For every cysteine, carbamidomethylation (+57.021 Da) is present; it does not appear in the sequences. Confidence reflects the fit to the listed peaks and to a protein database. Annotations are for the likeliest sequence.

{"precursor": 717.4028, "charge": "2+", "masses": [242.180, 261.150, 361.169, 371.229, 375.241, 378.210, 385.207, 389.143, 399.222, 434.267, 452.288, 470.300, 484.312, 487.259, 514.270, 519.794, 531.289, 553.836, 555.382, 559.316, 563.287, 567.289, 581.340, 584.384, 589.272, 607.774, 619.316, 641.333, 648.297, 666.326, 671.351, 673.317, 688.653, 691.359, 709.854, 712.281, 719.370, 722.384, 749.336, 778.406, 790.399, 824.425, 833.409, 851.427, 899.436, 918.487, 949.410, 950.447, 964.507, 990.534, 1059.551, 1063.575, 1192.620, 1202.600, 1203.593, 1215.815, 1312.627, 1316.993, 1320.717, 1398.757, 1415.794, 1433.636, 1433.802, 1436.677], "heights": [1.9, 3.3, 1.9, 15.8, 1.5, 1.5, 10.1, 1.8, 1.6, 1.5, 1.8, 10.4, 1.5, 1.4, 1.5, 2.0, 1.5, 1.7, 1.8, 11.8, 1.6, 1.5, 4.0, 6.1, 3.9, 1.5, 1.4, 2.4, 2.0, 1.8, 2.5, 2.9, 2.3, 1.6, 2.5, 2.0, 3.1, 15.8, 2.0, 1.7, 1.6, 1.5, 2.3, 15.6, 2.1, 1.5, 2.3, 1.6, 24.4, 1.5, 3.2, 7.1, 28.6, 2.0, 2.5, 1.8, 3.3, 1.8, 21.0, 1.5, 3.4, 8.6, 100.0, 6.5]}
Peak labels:
- 371.229: b3
- 452.288: b4-H2O
- 470.300: b4
- 559.316: y6
- 722.384: y7
- 833.409: y8-H2O
- 851.427: y8
- 964.507: y9
- 1063.575: y10
- 1192.620: y11
- 1320.717: y12
- 1433.802: prec
Likeliest peptide: LKEVLEYNAIGGK (confidence 99%)
Formula: C65H108N16O20
Theoretical neutral mass: 1432.7926 Da
Error: -1.1 ppm
Intensity explained: 66%
Bonds covered: 7 of 12
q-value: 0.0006
Source protein: Farnesyl pyrophosphate synthase (FDPS, P14324)
Protein positions: 111-123
Taxon: Homo sapiens
Residues whose order the peaks leave open: N8-K13

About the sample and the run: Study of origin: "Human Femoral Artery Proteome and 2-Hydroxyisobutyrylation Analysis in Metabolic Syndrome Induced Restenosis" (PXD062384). Species of origin: Homo sapiens. For digestion, trypsin was used. MS instrument: timsTOF Pro. Fragments with a clear isotope pattern were recalculated as singly charged ions.